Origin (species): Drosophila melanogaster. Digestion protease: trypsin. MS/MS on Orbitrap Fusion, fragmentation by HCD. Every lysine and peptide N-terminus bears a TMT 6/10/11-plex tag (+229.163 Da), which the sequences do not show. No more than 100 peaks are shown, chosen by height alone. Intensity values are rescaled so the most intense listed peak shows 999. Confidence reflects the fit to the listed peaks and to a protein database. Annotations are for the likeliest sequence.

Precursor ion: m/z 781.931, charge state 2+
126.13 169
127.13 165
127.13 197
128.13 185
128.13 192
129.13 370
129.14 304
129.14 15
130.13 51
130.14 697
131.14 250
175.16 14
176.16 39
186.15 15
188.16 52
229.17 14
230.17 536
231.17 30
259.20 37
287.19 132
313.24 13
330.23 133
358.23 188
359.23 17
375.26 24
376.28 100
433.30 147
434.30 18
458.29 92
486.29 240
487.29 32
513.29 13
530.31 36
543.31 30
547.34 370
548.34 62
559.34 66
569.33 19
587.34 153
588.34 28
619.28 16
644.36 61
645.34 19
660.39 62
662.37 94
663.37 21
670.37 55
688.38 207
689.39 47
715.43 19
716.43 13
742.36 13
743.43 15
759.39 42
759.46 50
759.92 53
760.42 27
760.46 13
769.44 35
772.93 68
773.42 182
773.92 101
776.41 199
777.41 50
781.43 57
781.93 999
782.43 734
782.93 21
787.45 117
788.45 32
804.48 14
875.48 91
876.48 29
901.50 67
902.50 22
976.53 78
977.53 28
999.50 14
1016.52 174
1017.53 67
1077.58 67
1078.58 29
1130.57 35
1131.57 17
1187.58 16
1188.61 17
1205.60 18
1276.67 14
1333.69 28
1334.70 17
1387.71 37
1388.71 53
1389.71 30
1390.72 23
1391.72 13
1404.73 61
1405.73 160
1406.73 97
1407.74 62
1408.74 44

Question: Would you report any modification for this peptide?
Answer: The answer is no.

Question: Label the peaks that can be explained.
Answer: 781.93 [p++]; 782.43 [p++ iso1]; 130.14 [reporter]; 230.17 [cleaved tag]; 129.13 [reporter]; 547.34 [y3]; 129.14 [reporter]; 131.14 [reporter]; 486.29 [b3]; 688.38 [b5]; 776.41 [y5]; 127.13 [reporter]; 128.13 [reporter]; 358.23 [b2]; 128.13 [reporter]; 773.42 [p-NH3++]; 1016.52 [b8]; 126.13 [reporter]; 127.13 [reporter]; 587.34 [b4]; 433.30 [y2]; 330.23 [a2]; 287.19 [b1]; 787.45 [b6]; 773.92 [p-NH3++ iso1]; 376.28 [y1]; 662.37 [y4]; 458.29 [a3]; 875.48 [y6]; 976.53 [y7]; 772.93 [p-H2O++]; 1017.53 [b8 iso1]; 1077.58 [y8]; 901.50 [b7]; 559.34 [a4]; 660.39 [a5]; 548.34 [y3 iso1]; 644.36 [y4-H2O]; 670.37 [b5-H2O]; 130.13 [reporter]; 777.41 [y5 iso1]; 759.46 [a6]; 689.39 [b5 iso1]; 759.39 [y5-NH3]; 259.20 [a1]; 530.31 [y3-NH3]; 1130.57 [b9]; 769.44 [b6-H2O]; 788.45 [b6 iso1]; 487.29 [b3 iso1]; 231.17 [cleaved tag iso1]; 876.48 [y6 iso1]; 1078.58 [y8 iso1]; 977.53 [y7 iso1]; 588.34 [b4 iso1]; 902.50 [b7 iso1]; 663.37 [y4 iso1]; 782.93 [p++ iso2]; 645.34 [y4-NH3]; 569.33 [b4-H2O]; 434.30 [y2 iso1]; 1188.61 [y9-NH3]; 359.23 [b2 iso1]; 1131.57 [b9 iso1]; 1187.58 [b10]; 129.14 [reporter]; 999.50 [b8-NH3]; 1276.67 [y10]; 760.46 [a6 iso1]

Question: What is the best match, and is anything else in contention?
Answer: GAQTTVNDNGK
Certainty: 99%

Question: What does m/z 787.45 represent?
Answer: m/z 787.45: b6, the first 6 residues (GAQTTV), charge 1+.